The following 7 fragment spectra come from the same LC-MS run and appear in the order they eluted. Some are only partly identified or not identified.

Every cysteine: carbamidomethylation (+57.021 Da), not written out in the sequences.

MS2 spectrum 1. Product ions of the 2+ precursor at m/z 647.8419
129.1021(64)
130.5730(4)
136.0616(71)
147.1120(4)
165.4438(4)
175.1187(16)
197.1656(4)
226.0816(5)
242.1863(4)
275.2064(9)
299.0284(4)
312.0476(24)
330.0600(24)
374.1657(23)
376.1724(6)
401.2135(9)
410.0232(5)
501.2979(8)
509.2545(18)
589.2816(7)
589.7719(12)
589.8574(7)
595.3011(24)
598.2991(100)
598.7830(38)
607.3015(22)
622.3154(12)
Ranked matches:
1. KILGQSS[Phospho]PEKK 60%
2. KILGQS[Phospho]SPEKK 25%
Localization is not certain.
Observed mass: 1293.669 Da
Fragment annotation (first sequence):
129.1021(64) (y1-H2O)
130.5730(4) (unassigned)
136.0616(71) (unassigned)
147.1120(4) (y1)
165.4438(4) (unassigned)
175.1187(16) (unassigned)
197.1656(4) (unassigned)
226.0816(5) (unassigned)
242.1863(4) (b2)
275.2064(9) (y2)
299.0284(4) (unassigned)
312.0476(24) (unassigned)
330.0600(24) (unassigned)
374.1657(23) (unassigned)
376.1724(6) (unassigned)
401.2135(9) (unassigned)
410.0232(5) (unassigned)
501.2979(8) (y4)
509.2545(18) (unassigned)
589.2816(7) (unassigned)
589.7719(12) (unassigned)
589.8574(7) (unassigned)
595.3011(24) (unassigned)
598.2991(100) (unassigned)
598.7830(38) (unassigned)
607.3015(22) (unassigned)
622.3154(12) (unassigned)

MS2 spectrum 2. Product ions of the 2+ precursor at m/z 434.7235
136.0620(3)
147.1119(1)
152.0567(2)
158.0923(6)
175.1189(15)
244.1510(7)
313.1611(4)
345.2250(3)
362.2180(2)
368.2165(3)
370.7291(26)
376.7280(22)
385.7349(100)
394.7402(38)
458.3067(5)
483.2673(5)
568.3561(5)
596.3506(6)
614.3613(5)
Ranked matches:
1. RS[Phospho]SIGLR 85%
2. RSS[Phospho]IGLR 15%
Localization is not certain.
Modifications: phosphorylation on S2
Theoretical neutral mass: 867.4328 Da
Share of listed intensity explained: 58%
Observed mass: 867.432 Da
Fragment annotation (first sequence):
136.0620(3) (unassigned)
147.1119(1) (unassigned)
152.0567(2) (unassigned)
158.0923(6) (y1-NH3)
175.1189(15) (y1)
244.1510(7) (unassigned)
313.1611(4) (b3-H3PO4)
345.2250(3) (y3)
362.2180(2) (unassigned)
368.2165(3) (unassigned)
370.7291(26) (unassigned)
376.7280(22) (unassigned)
385.7349(100) (p-H3PO4++)
394.7402(38) (unassigned)
458.3067(5) (y4)
483.2673(5) (b5-H3PO4)
568.3561(5) (unassigned)
596.3506(6) (b6-H3PO4)
614.3613(5) (y6-H3PO4)

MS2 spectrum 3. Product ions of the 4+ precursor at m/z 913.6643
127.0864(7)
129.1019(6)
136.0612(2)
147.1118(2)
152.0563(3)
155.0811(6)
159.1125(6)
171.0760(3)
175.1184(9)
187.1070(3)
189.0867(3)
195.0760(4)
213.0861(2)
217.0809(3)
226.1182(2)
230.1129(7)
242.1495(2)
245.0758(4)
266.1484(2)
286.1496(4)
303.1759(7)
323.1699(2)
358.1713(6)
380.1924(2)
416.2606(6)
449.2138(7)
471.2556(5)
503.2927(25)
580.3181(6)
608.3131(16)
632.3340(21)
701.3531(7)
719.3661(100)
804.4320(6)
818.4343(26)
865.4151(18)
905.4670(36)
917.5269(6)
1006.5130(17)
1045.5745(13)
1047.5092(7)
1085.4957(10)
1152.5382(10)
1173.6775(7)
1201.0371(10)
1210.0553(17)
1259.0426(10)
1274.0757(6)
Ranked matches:
1. TQQLHPVLQKPS[Phospho]VFGNDSDDDDETSVSESLQR 55%
2. TQQLHPVLQKPSVFGNDS[Phospho]DDDDETSVSESLQR 40%
Localization is not certain.
Observed mass: 3650.628 Da
Fragment annotation (first sequence):
127.0864(7) (unassigned)
129.1019(6) (unassigned)
136.0612(2) (unassigned)
147.1118(2) (unassigned)
152.0563(3) (unassigned)
155.0811(6) (unassigned)
159.1125(6) (internal-SV-CO)
171.0760(3) (internal-TS-H2O)
175.1184(9) (y1)
187.1070(3) (internal-SV)
189.0867(3) (internal-TS)
195.0760(4) (unassigned)
213.0861(2) (b2-NH3)
217.0809(3) (internal-SE)
226.1182(2) (unassigned)
230.1129(7) (b2)
242.1495(2) (internal-QL)
245.0758(4) (internal-DE)
266.1484(2) (unassigned)
286.1496(4) (y2-NH3)
303.1759(7) (y2)
323.1699(2) (unassigned)
358.1713(6) (b3)
380.1924(2) (unassigned)
416.2606(6) (y3)
449.2138(7) (unassigned)
471.2556(5) (b4)
503.2927(25) (y4)
580.3181(6) (a5)
608.3131(16) (b5)
632.3340(21) (y5)
701.3531(7) (y6-H2O)
719.3661(100) (y6)
804.4320(6) (b7)
818.4343(26) (y7)
865.4151(18) (unassigned)
905.4670(36) (y8)
917.5269(6) (unassigned)
1006.5130(17) (y9)
1045.5745(13) (b9)
1047.5092(7) (unassigned)
1085.4957(10) (unassigned)
1152.5382(10) (b21-H3PO4++)
1173.6775(7) (b10)
1201.0371(10) (unassigned)
1210.0553(17) (b22-H3PO4++)
1259.0426(10) (b22++)
1274.0757(6) (unassigned)

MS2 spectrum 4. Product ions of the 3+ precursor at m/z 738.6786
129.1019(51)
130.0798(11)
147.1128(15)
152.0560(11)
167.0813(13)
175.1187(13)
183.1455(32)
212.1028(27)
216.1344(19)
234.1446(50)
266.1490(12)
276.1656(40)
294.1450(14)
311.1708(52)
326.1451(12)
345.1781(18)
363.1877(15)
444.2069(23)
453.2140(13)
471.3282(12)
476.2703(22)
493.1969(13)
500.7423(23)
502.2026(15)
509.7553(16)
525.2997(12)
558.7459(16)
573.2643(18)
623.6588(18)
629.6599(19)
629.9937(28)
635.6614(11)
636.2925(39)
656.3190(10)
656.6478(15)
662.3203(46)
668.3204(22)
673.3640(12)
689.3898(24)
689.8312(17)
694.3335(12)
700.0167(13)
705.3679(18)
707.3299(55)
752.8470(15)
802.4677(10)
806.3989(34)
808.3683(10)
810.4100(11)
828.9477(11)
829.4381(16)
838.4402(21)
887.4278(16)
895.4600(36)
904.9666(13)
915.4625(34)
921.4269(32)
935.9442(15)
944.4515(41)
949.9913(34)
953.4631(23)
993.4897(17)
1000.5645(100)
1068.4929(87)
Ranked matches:
1. LPNNS[Phospho]SRPST[Phospho]PTINVLESK 25%
2. LPNNSSRPS[Phospho]T[Phospho]PTINVLESK 20%
3. LPNNSS[Phospho]RPST[Phospho]PTINVLESK 15%
4. LPNNS[Phospho]SRPS[Phospho]TPTINVLESK 10%
5. none of these 30%
Localization is not certain.
Observed mass: 2213.014 Da
Fragment annotation (first sequence):
129.1019(51) (y1-H2O)
130.0798(11) (unassigned)
147.1128(15) (y1)
152.0560(11) (unassigned)
167.0813(13) (unassigned)
175.1187(13) (unassigned)
183.1455(32) (unassigned)
212.1028(27) (unassigned)
216.1344(19) (y2-H2O)
234.1446(50) (y2)
266.1490(12) (unassigned)
276.1656(40) (unassigned)
294.1450(14) (unassigned)
311.1708(52) (unassigned)
326.1451(12) (internal-PNN)
345.1781(18) (y3-H2O)
363.1877(15) (y3)
444.2069(23) (unassigned)
453.2140(13) (unassigned)
471.3282(12) (unassigned)
476.2703(22) (y4)
493.1969(13) (unassigned)
500.7423(23) (unassigned)
502.2026(15) (unassigned)
509.7553(16) (unassigned)
525.2997(12) (internal-PTINV)
558.7459(16) (b10-H3PO4++)
573.2643(18) (unassigned)
623.6588(18) (unassigned)
629.6599(19) (unassigned)
629.9937(28) (unassigned)
635.6614(11) (unassigned)
636.2925(39) (unassigned)
656.3190(10) (unassigned)
656.6478(15) (unassigned)
662.3203(46) (unassigned)
668.3204(22) (unassigned)
673.3640(12) (unassigned)
689.3898(24) (unassigned)
689.8312(17) (unassigned)
694.3335(12) (unassigned)
700.0167(13) (unassigned)
705.3679(18) (unassigned)
707.3299(55) (unassigned)
752.8470(15) (unassigned)
802.4677(10) (y7)
806.3989(34) (unassigned)
808.3683(10) (unassigned)
810.4100(11) (unassigned)
828.9477(11) (unassigned)
829.4381(16) (unassigned)
838.4402(21) (unassigned)
887.4278(16) (unassigned)
895.4600(36) (unassigned)
904.9666(13) (unassigned)
915.4625(34) (unassigned)
921.4269(32) (unassigned)
935.9442(15) (unassigned)
944.4515(41) (unassigned)
949.9913(34) (unassigned)
953.4631(23) (y17-H3PO4++)
993.4897(17) (unassigned)
1000.5645(100) (y9)
1068.4929(87) (unassigned)

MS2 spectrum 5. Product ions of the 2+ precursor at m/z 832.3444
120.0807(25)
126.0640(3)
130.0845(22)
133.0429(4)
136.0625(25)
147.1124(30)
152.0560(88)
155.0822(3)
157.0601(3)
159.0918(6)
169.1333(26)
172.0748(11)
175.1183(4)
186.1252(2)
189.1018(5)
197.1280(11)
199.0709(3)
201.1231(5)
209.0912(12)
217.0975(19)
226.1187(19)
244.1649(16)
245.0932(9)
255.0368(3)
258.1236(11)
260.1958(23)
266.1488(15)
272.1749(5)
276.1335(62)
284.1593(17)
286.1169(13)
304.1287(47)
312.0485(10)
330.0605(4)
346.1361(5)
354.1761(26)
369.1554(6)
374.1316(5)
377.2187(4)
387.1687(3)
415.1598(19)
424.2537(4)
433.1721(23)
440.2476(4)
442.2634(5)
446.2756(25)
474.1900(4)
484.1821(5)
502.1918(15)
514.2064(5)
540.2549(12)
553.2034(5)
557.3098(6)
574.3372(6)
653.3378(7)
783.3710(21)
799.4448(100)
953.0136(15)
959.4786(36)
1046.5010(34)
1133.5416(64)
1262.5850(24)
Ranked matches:
1. SS[Phospho]FESSCPQQWIK 65%
2. S[Phospho]SFESSCPQQWIK 35%
Localization is not certain.
Observed mass: 1662.674 Da
Fragment annotation (first sequence):
120.0807(25) (Imm-F)
126.0640(3) (unassigned)
130.0845(22) (y1-NH3)
133.0429(4) (Imm-C(cam))
136.0625(25) (unassigned)
147.1124(30) (y1)
152.0560(88) (unassigned)
155.0822(3) (unassigned)
157.0601(3) (b2-H3PO4)
159.0918(6) (Imm-W)
169.1333(26) (unassigned)
172.0748(11) (unassigned)
175.1183(4) (unassigned)
186.1252(2) (unassigned)
189.1018(5) (unassigned)
197.1280(11) (unassigned)
199.0709(3) (unassigned)
201.1231(5) (unassigned)
209.0912(12) (unassigned)
217.0975(19) (unassigned)
226.1187(19) (internal-PQ)
244.1649(16) (unassigned)
245.0932(9) (unassigned)
255.0368(3) (b2)
258.1236(11) (unassigned)
260.1958(23) (y2)
266.1488(15) (unassigned)
272.1749(5) (unassigned)
276.1335(62) (unassigned)
284.1593(17) (unassigned)
286.1169(13) (unassigned)
304.1287(47) (b3-H3PO4)
312.0485(10) (unassigned)
330.0605(4) (unassigned)
346.1361(5) (unassigned)
354.1761(26) (internal-PQQ)
369.1554(6) (unassigned)
374.1316(5) (unassigned)
377.2187(4) (unassigned)
387.1687(3) (unassigned)
415.1598(19) (unassigned)
424.2537(4) (unassigned)
433.1721(23) (b4-H3PO4)
440.2476(4) (unassigned)
442.2634(5) (unassigned)
446.2756(25) (y3)
474.1900(4) (unassigned)
484.1821(5) (unassigned)
502.1918(15) (unassigned)
514.2064(5) (internal-CPQQ)
540.2549(12) (internal-PQQW)
553.2034(5) (unassigned)
557.3098(6) (y4-NH3)
574.3372(6) (y4)
653.3378(7) (internal-PQQWI)
783.3710(21) (unassigned)
799.4448(100) (y6)
953.0136(15) (unassigned)
959.4786(36) (y7)
1046.5010(34) (y8)
1133.5416(64) (y9)
1262.5850(24) (y10)

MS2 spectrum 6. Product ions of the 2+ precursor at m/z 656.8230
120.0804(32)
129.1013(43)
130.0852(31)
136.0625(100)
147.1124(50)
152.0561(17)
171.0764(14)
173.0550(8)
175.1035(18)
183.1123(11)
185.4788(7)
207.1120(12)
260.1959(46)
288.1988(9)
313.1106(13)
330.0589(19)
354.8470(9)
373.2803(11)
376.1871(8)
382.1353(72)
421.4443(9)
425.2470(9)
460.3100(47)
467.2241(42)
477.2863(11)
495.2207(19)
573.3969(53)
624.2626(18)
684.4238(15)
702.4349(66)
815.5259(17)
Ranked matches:
1. ESNS[Phospho]LEISLIK 50%
2. ES[Phospho]NSLEISLIK 50%
Localization is not certain.
Observed mass: 1311.631 Da
Fragment annotation (first sequence):
120.0804(32) (unassigned)
129.1013(43) (y1-H2O)
130.0852(31) (y1-NH3)
136.0625(100) (unassigned)
147.1124(50) (y1)
152.0561(17) (unassigned)
171.0764(14) (unassigned)
173.0550(8) (unassigned)
175.1035(18) (unassigned)
183.1123(11) (unassigned)
185.4788(7) (unassigned)
207.1120(12) (unassigned)
260.1959(46) (y2)
288.1988(9) (unassigned)
313.1106(13) (b3-H2O)
330.0589(19) (unassigned)
354.8470(9) (unassigned)
373.2803(11) (y3)
376.1871(8) (unassigned)
382.1353(72) (unassigned)
421.4443(9) (unassigned)
425.2470(9) (unassigned)
460.3100(47) (y4)
467.2241(42) (unassigned)
477.2863(11) (unassigned)
495.2207(19) (unassigned)
573.3969(53) (y5)
624.2626(18) (unassigned)
684.4238(15) (y6-H2O)
702.4349(66) (y6)
815.5259(17) (y7)

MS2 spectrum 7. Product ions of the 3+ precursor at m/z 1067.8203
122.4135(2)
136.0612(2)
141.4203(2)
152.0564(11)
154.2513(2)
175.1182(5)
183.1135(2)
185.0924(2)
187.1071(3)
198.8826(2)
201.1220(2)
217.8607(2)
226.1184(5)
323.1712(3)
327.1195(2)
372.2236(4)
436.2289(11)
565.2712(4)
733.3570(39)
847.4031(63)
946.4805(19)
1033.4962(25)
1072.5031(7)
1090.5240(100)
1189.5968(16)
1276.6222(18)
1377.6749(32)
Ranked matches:
1. T[Phospho]EQGGAHFSVSSLAEGSVTSVGSVNPAENFR 25%
2. TEQGGAHFS[Phospho]VSSLAEGSVTSVGSVNPAENFR 20%
3. TEQGGAHFSVS[Phospho]SLAEGSVTSVGSVNPAENFR 15%
4. TEQGGAHFSVSS[Phospho]LAEGSVTSVGSVNPAENFR 15%
5. none of these 25%
Localization is not certain.
Observed mass: 3200.439 Da
Fragment annotation (first sequence):
122.4135(2) (unassigned)
136.0612(2) (unassigned)
141.4203(2) (unassigned)
152.0564(11) (unassigned)
154.2513(2) (unassigned)
175.1182(5) (y1)
183.1135(2) (internal-SL-H2O)
185.0924(2) (unassigned)
187.1071(3) (internal-SV)
198.8826(2) (unassigned)
201.1220(2) (internal-SL)
217.8607(2) (unassigned)
226.1184(5) (unassigned)
323.1712(3) (unassigned)
327.1195(2) (unassigned)
372.2236(4) (unassigned)
436.2289(11) (y3)
565.2712(4) (y4)
733.3570(39) (y6)
847.4031(63) (y7)
946.4805(19) (y8)
1033.4962(25) (y9)
1072.5031(7) (y10-H2O)
1090.5240(100) (y10)
1189.5968(16) (y11)
1276.6222(18) (y12)
1377.6749(32) (y13)

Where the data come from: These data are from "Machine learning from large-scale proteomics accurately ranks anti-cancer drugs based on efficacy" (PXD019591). The sample was taken from Homo sapiens. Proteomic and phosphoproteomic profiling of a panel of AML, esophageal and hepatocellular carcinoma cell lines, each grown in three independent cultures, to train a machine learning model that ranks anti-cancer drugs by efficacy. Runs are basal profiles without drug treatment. Urea lysis, trypsin digestion, Oasis HLB desalting, TiO2 phosphopeptide enrichment; LC-MS/MS on Dionex UltiMate 3000 with Q Exactive Plus, 60 min gradient, data-dependent HCD acquisition. For digestion, trypsin was used. Which instrument? Q Exactive Plus.